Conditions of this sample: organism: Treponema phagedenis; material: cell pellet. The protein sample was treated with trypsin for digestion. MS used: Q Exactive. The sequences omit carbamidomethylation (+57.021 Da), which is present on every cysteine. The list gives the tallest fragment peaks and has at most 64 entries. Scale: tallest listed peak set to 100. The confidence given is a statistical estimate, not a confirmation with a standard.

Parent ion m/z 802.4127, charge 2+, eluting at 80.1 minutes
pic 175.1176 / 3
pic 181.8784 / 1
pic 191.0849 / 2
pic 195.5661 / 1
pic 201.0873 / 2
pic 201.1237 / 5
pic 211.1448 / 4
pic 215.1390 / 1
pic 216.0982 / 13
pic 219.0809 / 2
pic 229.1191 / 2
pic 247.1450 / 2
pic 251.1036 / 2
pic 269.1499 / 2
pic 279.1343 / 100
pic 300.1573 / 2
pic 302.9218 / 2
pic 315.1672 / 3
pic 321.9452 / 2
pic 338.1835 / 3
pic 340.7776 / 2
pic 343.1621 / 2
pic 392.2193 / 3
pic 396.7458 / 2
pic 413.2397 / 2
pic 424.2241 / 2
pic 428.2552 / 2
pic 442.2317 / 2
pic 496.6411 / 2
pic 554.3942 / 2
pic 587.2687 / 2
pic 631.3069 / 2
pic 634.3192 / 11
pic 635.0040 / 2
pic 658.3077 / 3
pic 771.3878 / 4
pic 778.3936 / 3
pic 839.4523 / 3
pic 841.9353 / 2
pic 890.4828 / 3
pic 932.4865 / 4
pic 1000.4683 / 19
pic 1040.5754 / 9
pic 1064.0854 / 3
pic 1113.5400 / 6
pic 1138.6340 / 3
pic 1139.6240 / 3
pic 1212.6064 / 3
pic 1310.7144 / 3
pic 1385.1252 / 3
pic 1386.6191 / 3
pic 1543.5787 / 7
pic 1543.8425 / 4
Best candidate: TGIAEDAINDIVLPY
Match confidence: near certain, 99%
Alternative assignments: -
Modified residues: none
Theoretical neutral mass: 1602.8141 Da
Precursor error: -2.0 ppm
Intensity explained: 57%
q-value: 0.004
Observed mass: 1602.811 Da
Cleavage: one end was not made by the enzyme
Order not fixed by the main ion series: T1-D6, N9-D10, P14-Y15
Peak assignments: {"y2": 279.13, "b10": 1000.47, "b11": 1113.54, "internal-DI-CO": 201.12, "b8": 771.39, "internal-LP": 211.14, "b12": 1212.61, "y3": 392.22, "b7": 658.31, "b6": 587.27, "internal-NDIV": 442.23, "internal-DAI": 300.16, "internal-AE": 201.09, "internal-IND": 343.16, "internal-DI": 229.12}